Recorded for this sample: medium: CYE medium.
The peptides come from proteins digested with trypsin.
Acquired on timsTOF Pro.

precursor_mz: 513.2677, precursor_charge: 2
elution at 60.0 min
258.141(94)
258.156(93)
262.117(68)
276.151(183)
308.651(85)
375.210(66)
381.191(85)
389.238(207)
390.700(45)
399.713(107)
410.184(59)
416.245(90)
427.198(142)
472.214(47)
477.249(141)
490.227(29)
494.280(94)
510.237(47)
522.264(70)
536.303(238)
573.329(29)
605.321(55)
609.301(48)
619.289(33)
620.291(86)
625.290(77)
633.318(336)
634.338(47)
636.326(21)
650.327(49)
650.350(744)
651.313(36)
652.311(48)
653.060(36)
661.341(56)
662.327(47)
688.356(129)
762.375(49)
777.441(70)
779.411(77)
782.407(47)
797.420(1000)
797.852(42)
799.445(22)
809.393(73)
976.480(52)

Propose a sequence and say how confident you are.
EVFNFIEK - 99%

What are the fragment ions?
y6+	797.420
y5+	650.350
y5-NH3+	633.318
y4+	536.303
y3+	389.238
y2+	276.151
y2-H2O+	258.141
y6-H2O+	779.411
FN internal	262.117
b4-H2O+	472.214
y6-NH3++	390.700
b5-H2O+	619.289
b4+	490.227

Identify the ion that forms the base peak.
Ion y6+ is the peak at m/z 797.420: the last 6 residues (FNFIEK), charge 1+.

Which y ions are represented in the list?
y2, y3, y4, y5 and y6.

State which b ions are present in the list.
b4.